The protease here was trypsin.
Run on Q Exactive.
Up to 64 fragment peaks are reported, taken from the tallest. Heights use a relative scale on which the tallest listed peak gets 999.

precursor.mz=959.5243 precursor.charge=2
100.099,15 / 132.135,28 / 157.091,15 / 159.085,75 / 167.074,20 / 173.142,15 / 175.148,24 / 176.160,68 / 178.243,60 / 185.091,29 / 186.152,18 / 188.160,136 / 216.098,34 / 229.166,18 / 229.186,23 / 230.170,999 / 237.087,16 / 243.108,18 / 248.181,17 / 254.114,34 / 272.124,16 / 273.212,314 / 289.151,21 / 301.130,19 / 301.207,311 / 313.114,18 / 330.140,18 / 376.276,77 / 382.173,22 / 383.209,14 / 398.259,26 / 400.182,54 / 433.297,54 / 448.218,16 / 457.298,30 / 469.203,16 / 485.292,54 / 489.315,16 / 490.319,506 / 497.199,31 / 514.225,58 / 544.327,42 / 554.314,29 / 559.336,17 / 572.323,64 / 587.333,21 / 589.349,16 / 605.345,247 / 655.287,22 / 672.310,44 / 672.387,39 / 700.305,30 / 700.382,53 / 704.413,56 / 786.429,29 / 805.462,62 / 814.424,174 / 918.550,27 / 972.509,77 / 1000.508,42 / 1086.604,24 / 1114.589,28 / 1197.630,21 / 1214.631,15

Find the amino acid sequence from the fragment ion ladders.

The 2+ precursor ion, m/z 959.5243, has neutral mass 1917.034 Da.

Start at 19.018 (water plus a proton) and follow the y series from the C-terminus:
y1 376.276: +357.258 = K(+229.16)
y2 433.297: +57.021 = G
y3 490.319: +57.022 = G
y4 605.345: +115.026 = a gap consistent with D
y5 704.413: +99.068 = V
y6 805.462: +101.049 = T
y7 918.550: +113.088 = L/I
The whole peptide (MH+) lies 999.49 above the last y ion, matching a gap of unknown composition

Take a proton (1.007) as the start and read the b series from the N-terminus:
b1 301.207: +300.200 = A with the terminal +229.16
b2 398.259: +97.052 = P
b3 485.292: +87.033 = S
b4 572.323: +87.031 = S
b5 700.382: +128.059 = Q
b6 814.424: +114.042 = N
b7 1000.508: +186.084 = W
b9 1214.631: +214.123 = a gap that fits L/I + T (order open)

Combined: (tmt)-APSSQNWLTV<115.026>GGK(tmt). These steps give only the mass of each gap. Mass does not tell L from I, so L stands for either.

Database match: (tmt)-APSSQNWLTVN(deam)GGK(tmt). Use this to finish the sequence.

N(deam) accounts for the 115.026 gap (calc. 115.027).
The whole peptide comes to 1917.036 Da, against 1917.034 measured.

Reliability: almost certain, 99%
Peak annotations: tag ion at 230.170 | y3 at 490.319 | a1 at 273.212 | b1 at 301.207 | y4 at 605.345 | b6 at 814.424 | y1 at 376.276 | a7 at 972.509 | b4 at 572.323 | y6 at 805.462 | int PSSQN at 514.225 | y5 at 704.413 | b3 at 485.292 | int PSSQ at 400.182 | y2 at 433.297 | b5 at 700.382 | a4 at 544.327 | b7 at 1000.508 | a5 at 672.387 | int SQ at 216.098 | int PSS-H2O at 254.114 | a3 at 457.298 | int PSSQNW at 700.305 | a6 at 786.429 | int PS at 185.091 | b4-H2O at 554.314 | y7 at 918.550 | b2 at 398.259 | y4-H2O at 587.333 | int NW at 301.130 | int QN at 243.108 | int SQN at 330.140 | int PSS at 272.124 | b9 at 1214.631